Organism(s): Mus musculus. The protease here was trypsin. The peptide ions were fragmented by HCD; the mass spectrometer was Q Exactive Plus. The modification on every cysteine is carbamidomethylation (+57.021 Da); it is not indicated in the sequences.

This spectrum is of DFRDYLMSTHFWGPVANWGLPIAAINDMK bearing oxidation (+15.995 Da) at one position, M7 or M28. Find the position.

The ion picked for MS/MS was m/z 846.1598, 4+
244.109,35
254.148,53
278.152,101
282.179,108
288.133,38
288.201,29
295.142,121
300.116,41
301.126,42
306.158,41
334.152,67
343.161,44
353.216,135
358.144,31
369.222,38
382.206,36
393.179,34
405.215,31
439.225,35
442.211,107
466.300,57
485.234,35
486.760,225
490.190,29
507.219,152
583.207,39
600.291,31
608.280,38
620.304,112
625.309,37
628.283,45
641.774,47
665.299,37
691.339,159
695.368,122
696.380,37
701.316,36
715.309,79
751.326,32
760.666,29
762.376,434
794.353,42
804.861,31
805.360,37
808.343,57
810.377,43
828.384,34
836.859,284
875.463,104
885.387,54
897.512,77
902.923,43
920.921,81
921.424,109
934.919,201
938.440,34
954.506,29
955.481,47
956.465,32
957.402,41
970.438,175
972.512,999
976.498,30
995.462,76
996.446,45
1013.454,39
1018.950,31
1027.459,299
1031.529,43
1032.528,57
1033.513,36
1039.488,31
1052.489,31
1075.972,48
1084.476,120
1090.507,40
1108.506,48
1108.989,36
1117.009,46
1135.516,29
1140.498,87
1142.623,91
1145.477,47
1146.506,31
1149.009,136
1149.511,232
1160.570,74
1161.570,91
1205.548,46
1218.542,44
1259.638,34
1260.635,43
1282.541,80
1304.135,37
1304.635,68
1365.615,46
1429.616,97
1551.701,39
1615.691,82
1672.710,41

The modification is on M7: DFRDYLM[Oxidation]STHFWGPVANWGLPIAAINDMK. Agreement with y7 at 762.376, y9 at 972.512 and b17 2+ at 1027.459 is found for M7 but not for M28.

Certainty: high, 99%
Explained peaks: 244.109 [int. WG] | 254.148 [int. GPV] | 278.152 [y2] | 282.179 [int. PIA] | 301.126 [int. NW] | 306.158 [int. FW-CO] | 334.152 [int. FW] | 343.161 [int. IND] | 353.216 [int. PIAA] | 382.206 [int. PVAN] | 393.179 [y3] | 466.300 [int. PIAAI] | 486.760 [y9 2+] | 490.190 [y4-NH3] | 507.219 [y4] | 620.304 [y5] | 625.309 [int. PVANWG] | 641.774 [b10 2+] | 691.339 [y6] | 715.309 [b11 2+] | 762.376 [y7] | 808.343 [b12 2+] | 810.377 [b6] | 836.859 [b13 2+] | 875.463 [y8] | 885.387 [b14 2+] | 934.919 [b15 2+] | 954.506 [y9-H2O] | 955.481 [y9-NH3] | 957.402 [b7] | 970.438 [b16 2+] | 972.512 [y9] | 1018.950 [b17-NH3 2+] | 1027.459 [b17 2+] | 1140.498 [b19-NH3 2+] | 1142.623 [y11] | 1145.477 [b9] | 1149.009 [b19 2+] | 1149.511 [b19 2+ isotope] | 1205.548 [b20 2+] | 1218.542 [b10-CH4SO] | 1282.541 [b10] | 1365.615 [b11-CH4SO] | 1429.616 [b11] | 1551.701 [b12-CH4SO] | 1615.691 [b12] | 1672.710 [b13]